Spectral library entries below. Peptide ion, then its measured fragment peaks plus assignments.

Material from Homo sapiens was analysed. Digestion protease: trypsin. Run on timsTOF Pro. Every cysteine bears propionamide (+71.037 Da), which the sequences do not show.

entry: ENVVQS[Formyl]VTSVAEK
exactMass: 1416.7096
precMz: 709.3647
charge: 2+
mz: [226.083,244.096,258.146,297.158,325.151,343.163,347.195,387.190,396.228,397.213,400.130,414.235,416.213,424.221,441.237,442.231,446.259,479.750,480.248,481.277,530.273,533.298,564.222,570.294,571.286,585.257,587.184,595.267,602.292,604.226,634.342,641.294,643.825,650.829,652.332,658.868,667.302,679.228,685.388,688.345,699.298,701.395,706.314,706.336,711.335,733.412,802.431,847.462,848.435,858.445,879.470,881.481,930.494,959.476,961.493,976.495,1030.554,1062.539,1075.559,1106.545,1119.564,1174.621,1176.581,1206.599]
rel_int: [11,14,5,26,19,50,13,4,5,5,4,7,4,11,5,17,6,5,6,4,5,20,7,5,4,4,4,5,4,5,26,4,5,4,31,7,6,4,4,44,4,12,3,4,4,14,4,4,65,22,4,4,6,23,3,100,5,6,67,4,4,12,12,6]
assignment: ["b2-H2O","b2","y2-H2O",null,"b3-H2O","b3","y3","internal SVAE",null,null,null,"a4","y8-NH3++","b4-H2O",null,"b4","y4","y9-H2O++","y9-H2O++ M+1",null,null,"y5",null,"b5",null,null,null,null,null,null,"y6",null,null,null,null,null,"b6-H2O",null,null,null,null,null,null,null,null,"y7",null,null,"y8",null,null,null,null,"y9-NH3",null,"y9",null,null,"y10",null,null,"y11",null,null]
Certainty: good, 90%

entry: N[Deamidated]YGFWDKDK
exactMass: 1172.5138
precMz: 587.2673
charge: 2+
mz: [251.104,279.098,303.115,336.121,341.149,372.225,390.237,393.213,413.179,429.183,448.219,448.721,455.193,466.230,469.261,472.321,488.239,491.247,505.265,529.753,530.250,542.257,545.230,548.281,557.236,561.260,570.300,577.813,578.318,578.759,579.268,579.802,613.315,640.297,673.332,674.313,675.353,687.418,691.341,728.338,731.313,749.327,755.317,787.424,788.443,816.461,817.448,826.429,827.410,838.415,840.406,859.496,877.422,895.432,909.477,931.484,933.506,973.540,974.499,990.458,990.479,991.468,1028.432,1044.569]
rel_int: [54,9,5,18,5,6,19,5,5,6,9,9,26,7,5,10,5,6,39,14,19,6,8,5,6,5,6,14,18,5,13,7,26,5,6,7,7,24,78,37,6,20,5,7,5,22,5,5,22,24,5,13,6,100,8,40,7,8,18,6,6,8,5,6]
assignment: ["a2","b2",null,"b3",null,"y3-H2O","y3",null,null,null,"y7++","y7++ M+1",null,null,null,null,"y4-NH3",null,"y4","y8++",null,null,null,null,null,null,null,null,null,"precursor-NH3++",null,null,null,null,"y5-H2O","y5-NH3",null,null,"y5",null,null,null,null,null,null,null,null,null,null,"y6",null,null,"y7-H2O","y7",null,null,null,null,null,null,null,null,null,null]
Certainty: firm, 98%